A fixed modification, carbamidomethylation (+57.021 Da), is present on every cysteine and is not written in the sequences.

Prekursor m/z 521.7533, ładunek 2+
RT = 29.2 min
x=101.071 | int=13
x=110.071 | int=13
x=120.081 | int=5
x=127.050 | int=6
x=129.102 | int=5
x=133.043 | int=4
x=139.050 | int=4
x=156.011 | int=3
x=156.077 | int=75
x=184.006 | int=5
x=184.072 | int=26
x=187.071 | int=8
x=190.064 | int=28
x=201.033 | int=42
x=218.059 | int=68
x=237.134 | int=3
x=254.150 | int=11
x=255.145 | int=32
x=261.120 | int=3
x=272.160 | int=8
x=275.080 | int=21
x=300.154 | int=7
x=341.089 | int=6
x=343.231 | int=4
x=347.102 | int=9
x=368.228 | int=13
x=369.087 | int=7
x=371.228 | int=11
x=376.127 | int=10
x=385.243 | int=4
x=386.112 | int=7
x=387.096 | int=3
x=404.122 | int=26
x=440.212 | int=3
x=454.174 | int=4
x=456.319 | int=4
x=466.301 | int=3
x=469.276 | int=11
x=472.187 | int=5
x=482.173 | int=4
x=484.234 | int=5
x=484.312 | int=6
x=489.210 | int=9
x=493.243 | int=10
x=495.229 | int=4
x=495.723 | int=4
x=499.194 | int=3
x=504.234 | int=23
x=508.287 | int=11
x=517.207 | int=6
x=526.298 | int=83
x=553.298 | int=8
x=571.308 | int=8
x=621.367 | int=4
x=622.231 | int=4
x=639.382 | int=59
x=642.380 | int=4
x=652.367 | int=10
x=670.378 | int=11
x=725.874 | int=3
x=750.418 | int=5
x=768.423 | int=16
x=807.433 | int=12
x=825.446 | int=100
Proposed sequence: GCGEIGTLVH 99%
Modified residues: only the fixed ones | Calculated monoisotopic mass: 1041.4913 Da | Precursor mass error: +0.7 ppm | Cleavages seen: 9 of 9 | Precursor neutral mass: 1041.492 Da | Termini: one end was not made by the enzyme | Order not fixed by the main ion series: none
Assignments: y8 825.45; y5 526.30; y1 156.08; b2 218.06; y6 639.38; y2 255.15; a2 190.06; b4 404.12; b3 275.08; y7 768.42; y3 368.23; immonium H 110.07; y8-H2O 807.43; IGT-H2O internal 254.15; y5-H2O 508.29; y4 469.28; GTLV internal 371.23; y9(2+) 493.24; a4 376.13; a5 489.21; CGE internal 347.10; IGT internal 272.16; GE internal 187.07; b4-H2O 386.11; GEI internal 300.15; b5 517.21; y9-H2O(2+) 484.23; y7-H2O 750.42; y6-H2O 621.37; IGTL internal 385.24; immonium C(cam) 133.04; b5-H2O 499.19; y2-H2O 237.13

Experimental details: Sample details: run type: standard; material: synthetic tryptic peptide pool. Instrument: Orbitrap Fusion ETD (fragmentation by HCD). No biological sample was used; the peptides were synthesised.